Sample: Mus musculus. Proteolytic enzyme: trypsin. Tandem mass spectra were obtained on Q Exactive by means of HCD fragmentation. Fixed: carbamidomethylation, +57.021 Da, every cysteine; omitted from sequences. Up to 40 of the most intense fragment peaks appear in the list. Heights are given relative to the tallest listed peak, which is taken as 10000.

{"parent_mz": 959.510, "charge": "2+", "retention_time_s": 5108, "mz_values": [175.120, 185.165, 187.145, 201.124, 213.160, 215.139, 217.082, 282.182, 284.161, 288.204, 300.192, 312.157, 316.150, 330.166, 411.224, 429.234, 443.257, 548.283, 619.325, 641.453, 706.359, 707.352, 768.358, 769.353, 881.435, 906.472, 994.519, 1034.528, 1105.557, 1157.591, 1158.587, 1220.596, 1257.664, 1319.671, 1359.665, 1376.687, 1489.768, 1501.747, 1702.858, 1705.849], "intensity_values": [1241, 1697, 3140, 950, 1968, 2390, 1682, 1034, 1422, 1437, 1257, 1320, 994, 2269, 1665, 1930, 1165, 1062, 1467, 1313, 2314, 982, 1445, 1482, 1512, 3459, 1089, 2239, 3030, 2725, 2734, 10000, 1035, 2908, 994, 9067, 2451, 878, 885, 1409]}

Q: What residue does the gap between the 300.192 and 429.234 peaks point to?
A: The separation is 129.042, consistent with glutamate (E) at residue mass 129.043.

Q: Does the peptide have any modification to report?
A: No, none to report.

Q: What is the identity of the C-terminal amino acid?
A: R, arginine.

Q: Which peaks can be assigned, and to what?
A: y1 = 175.120, a2 = 185.165, internal LS = 201.124, b2 = 213.160, internal SE = 217.082, b3-H2O = 282.182, y2 = 288.204, b3 = 300.192, internal LSE-H2O = 312.157, internal LSE = 330.166, b4-H2O = 411.224, b4 = 429.234, y4 = 548.283, y5 = 619.325, y6 = 706.359, y8 = 906.472, b10-H2O = 994.519, y9 = 1034.528, y10 = 1105.557, y11 = 1220.596, y12 = 1319.671, y13-NH3 = 1359.665, y13 = 1376.687, y14 = 1489.768, b15 = 1501.747, y16 = 1705.849

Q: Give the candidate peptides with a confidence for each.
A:
- VLSELGVDAQSLSAMEIR - 0.99

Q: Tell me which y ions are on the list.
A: y1, y2, y4, y5, y6, y8, y9, y10, y11, y12, y13, y14 and y16.

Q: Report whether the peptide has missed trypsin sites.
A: Count: 0.

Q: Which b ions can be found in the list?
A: b2, b3, b4 and b15.

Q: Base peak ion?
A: At m/z 1220.596 the ion is y11, which denotes the last 11 residues (DAQSLSAMEIR), charge 1+.